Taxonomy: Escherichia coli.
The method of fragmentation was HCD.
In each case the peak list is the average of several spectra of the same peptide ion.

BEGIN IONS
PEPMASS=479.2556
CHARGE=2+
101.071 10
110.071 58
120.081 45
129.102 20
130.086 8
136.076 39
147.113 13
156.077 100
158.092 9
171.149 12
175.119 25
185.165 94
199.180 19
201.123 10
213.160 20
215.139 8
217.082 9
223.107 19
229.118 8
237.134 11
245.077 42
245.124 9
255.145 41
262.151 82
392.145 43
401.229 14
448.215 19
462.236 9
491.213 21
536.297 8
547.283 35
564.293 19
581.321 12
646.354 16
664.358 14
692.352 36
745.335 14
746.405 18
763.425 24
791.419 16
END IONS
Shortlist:
1. VLDEFVVH, probability 90%
Formula: C45H68N10O13 | Calculated monoisotopic mass: 956.4967 Da | Share of listed intensity explained: 43% | Source protein: Pyrimidine/purine nucleotide 5'-monophosphate nucleosidase (ppnN, P0ADR8) | Residues: 298-305 | Species: Escherichia coli | Order not shown by the fragments: V1-L2, D3-V6
Marked peaks: immonium H 110.071, immonium F 120.081, y1 156.077, a2 185.165, b2 213.160, y2-H2O 237.134, y2 255.145, int(DEF) 392.145, int(DEFV) 491.213, y6 745.335